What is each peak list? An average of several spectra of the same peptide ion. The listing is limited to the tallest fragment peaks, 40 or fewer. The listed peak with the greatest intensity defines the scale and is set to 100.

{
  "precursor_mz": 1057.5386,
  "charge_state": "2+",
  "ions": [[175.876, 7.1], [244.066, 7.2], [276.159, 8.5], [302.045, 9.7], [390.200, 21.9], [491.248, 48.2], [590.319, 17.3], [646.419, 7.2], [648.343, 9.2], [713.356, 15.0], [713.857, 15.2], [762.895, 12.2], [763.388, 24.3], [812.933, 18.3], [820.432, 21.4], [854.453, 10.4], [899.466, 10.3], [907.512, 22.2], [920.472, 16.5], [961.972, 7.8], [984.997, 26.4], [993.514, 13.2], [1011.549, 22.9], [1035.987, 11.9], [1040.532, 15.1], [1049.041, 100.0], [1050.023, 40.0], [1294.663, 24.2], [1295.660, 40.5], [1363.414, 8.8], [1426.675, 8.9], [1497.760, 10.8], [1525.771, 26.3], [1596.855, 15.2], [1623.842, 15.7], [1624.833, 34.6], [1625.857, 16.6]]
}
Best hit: EVGTFAHRLPADMVVTNEK, high, 90%
Cleavages seen: 7 of 18
Source protein: Periplasmic nitrate reductase (napA, P33937)
Identified fragments: 1049.04 is prec-NH3(2+) | 491.25 is y4 | 1294.66 is b12 | 1011.55 is b9 | 390.20 is y3 | 820.43 is y7 | 590.32 is y5 | 1623.84 is b15 | 713.86 is b13(2+)+i | 713.36 is b13(2+) | 762.90 is b14(2+) | 276.16 is y2

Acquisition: Biological source: Escherichia coli. The method of fragmentation was HCD.